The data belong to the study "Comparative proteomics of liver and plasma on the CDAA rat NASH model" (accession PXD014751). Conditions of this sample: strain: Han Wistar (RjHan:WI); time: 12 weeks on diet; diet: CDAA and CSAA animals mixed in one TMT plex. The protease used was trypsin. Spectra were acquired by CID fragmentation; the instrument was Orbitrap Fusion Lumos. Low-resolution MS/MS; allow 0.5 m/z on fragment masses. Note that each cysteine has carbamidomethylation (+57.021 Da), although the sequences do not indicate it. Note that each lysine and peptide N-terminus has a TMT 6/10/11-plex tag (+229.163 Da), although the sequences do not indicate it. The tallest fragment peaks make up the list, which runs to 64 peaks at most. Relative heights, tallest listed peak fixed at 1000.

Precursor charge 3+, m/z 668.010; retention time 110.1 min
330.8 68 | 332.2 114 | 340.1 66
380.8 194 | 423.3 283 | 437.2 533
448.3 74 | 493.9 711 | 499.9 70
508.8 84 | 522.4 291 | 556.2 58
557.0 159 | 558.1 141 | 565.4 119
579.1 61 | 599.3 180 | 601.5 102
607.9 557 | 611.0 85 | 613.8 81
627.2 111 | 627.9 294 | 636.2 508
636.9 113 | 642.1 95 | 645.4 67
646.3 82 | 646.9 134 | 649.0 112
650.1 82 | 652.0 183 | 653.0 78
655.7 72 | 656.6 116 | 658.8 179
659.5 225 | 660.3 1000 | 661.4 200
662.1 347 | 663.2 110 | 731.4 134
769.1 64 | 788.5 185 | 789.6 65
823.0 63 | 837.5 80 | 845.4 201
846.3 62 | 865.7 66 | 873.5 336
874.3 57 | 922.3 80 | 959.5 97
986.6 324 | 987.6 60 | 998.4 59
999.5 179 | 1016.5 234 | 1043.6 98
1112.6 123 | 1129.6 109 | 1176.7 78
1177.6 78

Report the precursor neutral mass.
Mass (neutral) 2001.008 Da, computed as (m/z − 1.00728) × 3.

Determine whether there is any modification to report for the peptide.
Yes. Reportable: oxidation on M2.

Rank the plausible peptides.
TM(+15.99)ANPIIGNGGAPDTTAR
Conf.: 99%

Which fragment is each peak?
330.8,y6^2
423.3,y9^2
437.2,b6^2
448.3,y4
493.9,b7^2
499.9,y11-H2O^2
508.8,y11^2
565.4,y12^2
607.9,b10^2
636.2,b11^2
646.3,b4-NH3
660.3,y6
661.4,y6 13C
662.1,parent-H2O^3
731.4,y7
769.1,b14-H2O^2
788.5,y8
789.6,y8 13C
845.4,y9
846.3,y9 13C
873.5,b6
874.3,b6 13C
959.5,y10
986.6,b7
987.6,b7 13C
998.4,y11-H2O
999.5,y11-NH3
1016.5,y11
1043.6,b8
1129.6,y12

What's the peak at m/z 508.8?
The m/z 508.8 peak is y11^2, meaning the last 11 residues (GNGGAPDTTAR), charge 2+.

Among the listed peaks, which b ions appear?
b6, b7, b8, b10 and b11.